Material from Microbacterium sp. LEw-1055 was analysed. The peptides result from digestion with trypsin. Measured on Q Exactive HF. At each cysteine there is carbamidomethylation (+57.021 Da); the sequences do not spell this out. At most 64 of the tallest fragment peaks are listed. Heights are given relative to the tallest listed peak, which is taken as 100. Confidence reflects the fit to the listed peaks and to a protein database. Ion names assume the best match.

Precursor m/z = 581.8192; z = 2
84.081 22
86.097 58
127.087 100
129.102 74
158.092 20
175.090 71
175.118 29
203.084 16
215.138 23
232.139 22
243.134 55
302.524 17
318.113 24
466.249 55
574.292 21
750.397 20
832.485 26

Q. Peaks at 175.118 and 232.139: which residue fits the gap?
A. They sit 57.021 apart, and that matches glycine (G) (residue mass 57.021).

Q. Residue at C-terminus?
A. Residue: arginine (R).

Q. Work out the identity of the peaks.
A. imm L/I (86.097) | y1-NH3+ (158.092) | y1+ (175.118) | a2+ (215.138) | y2+ (232.139) | b2+ (243.134) | y4+ (466.249) | y7+ (750.397)

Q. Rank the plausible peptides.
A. LEAVNAVPHGR
Match confidence: 99%
Competing matches: n/a